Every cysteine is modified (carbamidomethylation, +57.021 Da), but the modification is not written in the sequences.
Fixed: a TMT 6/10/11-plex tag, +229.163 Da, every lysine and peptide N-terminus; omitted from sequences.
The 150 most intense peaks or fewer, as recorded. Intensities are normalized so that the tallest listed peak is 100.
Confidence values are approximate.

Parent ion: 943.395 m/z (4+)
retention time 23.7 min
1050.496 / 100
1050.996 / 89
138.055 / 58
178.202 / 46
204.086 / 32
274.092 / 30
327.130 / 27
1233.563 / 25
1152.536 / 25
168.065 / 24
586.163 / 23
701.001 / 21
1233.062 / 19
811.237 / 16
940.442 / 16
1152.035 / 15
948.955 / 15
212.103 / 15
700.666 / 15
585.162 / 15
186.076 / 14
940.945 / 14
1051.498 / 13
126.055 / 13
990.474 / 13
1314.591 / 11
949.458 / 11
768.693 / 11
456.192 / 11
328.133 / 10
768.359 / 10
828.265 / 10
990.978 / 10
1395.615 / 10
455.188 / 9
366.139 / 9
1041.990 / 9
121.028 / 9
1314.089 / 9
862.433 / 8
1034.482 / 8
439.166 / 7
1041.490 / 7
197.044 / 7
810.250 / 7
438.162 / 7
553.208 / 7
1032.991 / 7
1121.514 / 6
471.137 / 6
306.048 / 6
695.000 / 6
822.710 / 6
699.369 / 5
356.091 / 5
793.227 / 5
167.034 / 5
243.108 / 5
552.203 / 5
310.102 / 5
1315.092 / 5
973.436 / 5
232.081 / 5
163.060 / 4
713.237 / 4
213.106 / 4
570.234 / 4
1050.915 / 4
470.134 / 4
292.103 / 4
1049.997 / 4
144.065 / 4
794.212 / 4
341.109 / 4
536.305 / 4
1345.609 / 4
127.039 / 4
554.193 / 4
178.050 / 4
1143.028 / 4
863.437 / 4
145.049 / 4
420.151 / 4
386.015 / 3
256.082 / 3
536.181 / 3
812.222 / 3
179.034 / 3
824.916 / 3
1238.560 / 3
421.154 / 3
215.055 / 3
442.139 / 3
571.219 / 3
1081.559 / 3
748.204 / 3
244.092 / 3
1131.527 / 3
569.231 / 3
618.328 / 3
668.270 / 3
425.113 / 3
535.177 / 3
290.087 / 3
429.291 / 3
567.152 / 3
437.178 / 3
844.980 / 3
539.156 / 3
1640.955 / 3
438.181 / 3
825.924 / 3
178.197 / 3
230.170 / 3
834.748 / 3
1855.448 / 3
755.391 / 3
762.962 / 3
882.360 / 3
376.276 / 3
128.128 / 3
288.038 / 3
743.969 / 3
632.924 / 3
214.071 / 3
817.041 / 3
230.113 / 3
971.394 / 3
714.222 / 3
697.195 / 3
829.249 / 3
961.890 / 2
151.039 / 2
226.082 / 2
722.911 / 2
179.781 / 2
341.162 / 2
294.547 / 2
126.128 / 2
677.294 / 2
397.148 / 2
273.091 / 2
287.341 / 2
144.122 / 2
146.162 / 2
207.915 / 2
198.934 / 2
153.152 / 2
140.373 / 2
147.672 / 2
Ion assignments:
536.305,y2 +CK
699.369,y3 +Y
862.433,y4 +Y
1034.482,y6 +GD
1121.514,y7 +S
1345.609,y9 +SH
138.055,HexNAc fragment oxonium
144.065,HexNAc fragment oxonium
168.065,HexNAc-2H2O oxonium
186.076,HexNAc-H2O oxonium
204.086,HexNAc oxonium
274.092,NeuAc-H2O oxonium
292.103,NeuAc oxonium
366.139,HexHexNAc oxonium
700.666,Y1³⁺
768.359,Y2³⁺
948.955,Y0²⁺
1050.496,Y1²⁺
1152.035,Y2²⁺
1233.062,Y3²⁺
1314.089,Y4²⁺
397.148,HSGD internal
230.170,whole tag
126.128,reporter ion
128.128,reporter ion
701.001,Y1³⁺ iso1
768.693,Y2³⁺ iso1
863.437,y4 iso1
949.458,Y0²⁺ iso1
1050.996,Y1²⁺ iso1
1051.498,Y1²⁺ iso2
1152.536,Y2²⁺ iso1
1233.563,Y3²⁺ iso1
1314.591,Y4²⁺ iso1
1315.092,Y4²⁺ iso2
Likeliest peptide: AN(+1872.65)HSHSGDYYCK picked at isotope +1
Assignment confidence: strong
Close rivals: -
PTMs: an N-glycan of composition HexNAc3Hex6NeuAc1 on N2 | Molecular formula: C147[13C]8H239N25[15N]2O78S | Intensity explained: 50% | Bond coverage: 6 of 11 | Neutral mass: 3769.551 Da (M+1 peak) | Order taken from the database: A1-H3, S4-H5, G7-D8, C11-K12

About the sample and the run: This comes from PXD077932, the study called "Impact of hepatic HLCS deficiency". Species of origin: Mus musculus. Experimental condition: run type: fraction series; material: liver; genotype: Hlcs floxed; time: 24 h fasted; tmt mix: eGFP-injected control and iCre-injected Hlcs liver knockout; fraction: 19. Digestion was done with trypsin. Setup: Orbitrap Fusion Lumos, HCD.